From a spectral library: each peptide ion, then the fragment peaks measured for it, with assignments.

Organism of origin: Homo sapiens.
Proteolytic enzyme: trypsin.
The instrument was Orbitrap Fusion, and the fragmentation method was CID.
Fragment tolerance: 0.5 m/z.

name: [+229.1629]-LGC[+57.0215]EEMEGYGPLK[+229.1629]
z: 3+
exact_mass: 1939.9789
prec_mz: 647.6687
293.9 57% (y3^2)
322.5 26% (y4^2)
376.3 49% (y1)
377.3 12% (y1 M+1)
404.0 14% (y5^2)
432.3 9% (y6^2)
433.0 7%
475.4 11% (b6^2)
489.3 21% (y2)
497.6 7%
507.0 11%
517.3 8%
518.4 11%
530.9 9% (b7-H2O^2)
540.0 22% (b7^2)
559.4 8% (b8-H2O^2)
560.4 18% (b3)
568.7 55% (b8^2)
582.8 44%
586.4 100% (y3)
587.4 39% (y3 M+1)
598.3 38%
604.3 11%
608.8 16%
612.1 8%
613.2 11%
616.0 70%
620.4 9%
622.0 9%
625.3 12% (y4-H2O)
626.8 45% (y9^2)
628.7 39%
630.3 17%
631.9 15%
633.8 18%
636.0 24%
638.8 17%
642.0 17% (precursor-H2O^3)
643.6 22% (y4)
669.9 9%
678.4 54% (b10^2)
679.2 40%
685.3 15%
686.4 10%
691.3 19% (y10^2)
784.0 20%
806.3 9% (y5)
818.3 20% (b5)
819.4 8% (b5 M+1)
863.3 8% (y6)
883.9 8%
888.3 8%
893.4 9%
949.3 12% (b6)
1007.3 8%
1078.1 11%
1079.1 9%
1135.2 27%
1136.1 24%
1137.2 9%
1298.3 10%
1299.3 9%
1355.5 15% (b10)
1356.5 15% (b10 M+1)
END
Confidence: 0.99

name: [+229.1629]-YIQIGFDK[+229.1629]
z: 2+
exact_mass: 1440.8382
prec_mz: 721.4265
230.2 22%
365.3 14% (a1)
376.3 95% (y1)
377.3 11% (y1 M+1)
393.3 42% (b1)
473.4 25% (y2-H2O)
478.3 13% (a2)
491.3 14% (y2)
505.3 10%
506.3 42% (b2)
509.5 13%
586.4 9%
592.6 9%
606.4 35% (a3)
607.4 10%
634.4 81% (b3)
635.5 32% (b3 M+1)
638.4 13% (y3)
642.5 8%
663.5 31%
668.0 39%
670.5 16%
684.6 68%
686.0 23%
689.3 16%
691.4 21%
694.4 12%
695.3 88% (y4)
696.5 15%
699.3 15%
700.8 47%
702.1 17%
703.4 27%
705.4 48%
706.6 10%
707.4 14%
709.2 12%
710.1 8%
712.6 58% (precursor-H2O^2)
747.4 36% (b4)
748.4 8% (b4 M+1)
759.9 24%
787.6 20%
804.3 12% (b5)
808.3 37% (y5)
831.7 16%
856.2 13%
888.2 13%
918.2 10%
919.5 32%
936.5 36% (y6)
951.3 15% (b6)
969.1 12%
1049.3 34%
1050.3 15%
1066.5 100% (b7)
1084.4 11%
1212.5 19%
1283.4 19%
1284.4 34%
1285.5 23%
1286.4 25%
1287.5 29%
1288.7 8%
END
Confidence: 0.99